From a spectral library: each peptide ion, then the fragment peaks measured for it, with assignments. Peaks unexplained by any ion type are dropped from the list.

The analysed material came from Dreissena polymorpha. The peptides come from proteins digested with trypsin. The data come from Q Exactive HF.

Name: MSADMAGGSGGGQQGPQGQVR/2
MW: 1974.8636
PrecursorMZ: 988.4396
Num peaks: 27
175.118 20 y1
203.085 5 int MA
219.079 14 b2
247.075 4 int DM
272.106 11 b3-H2O
274.102 21 int SAD
274.188 12 y2
318.113 12 int ADM
387.131 6 b4-H2O
405.145 28 b4
459.265 27 y4
684.376 27 y6
724.381 6 y7-NH3
741.400 62 y7
852.440 14 y8-NH3
869.460 25 y8
997.518 5 y9
1054.533 14 y10
1111.561 17 y11
1168.579 45 y12
1255.610 24 y13
1312.629 30 y14
1352.638 12 y15-NH3
1369.653 100 y15
1423.681 6 y16-NH3
1440.698 54 y16
1686.745 4 y18
How sure: 99%

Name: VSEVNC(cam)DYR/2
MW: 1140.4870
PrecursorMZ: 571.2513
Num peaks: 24
84.045 6 immonium E-H2O
102.055 34 immonium E
133.043 7 immonium C(cam)
136.076 14 immonium Y
158.093 5 y1-NH3
159.113 43 a2
169.097 29 b2-H2O
175.119 35 y1
187.107 31 b2
189.087 17 int SE-CO
199.071 14 int SE-H2O
217.081 24 int SE
298.140 35 b3-H2O
316.150 17 b3
321.155 6 y2-NH3
338.182 100 y2
453.212 6 y3
613.244 23 y4
710.259 8 y5-NH3
727.285 71 y5
826.351 57 y6
955.400 40 y7
1025.398 4 y8-NH3
1042.424 50 y8
How sure: 99%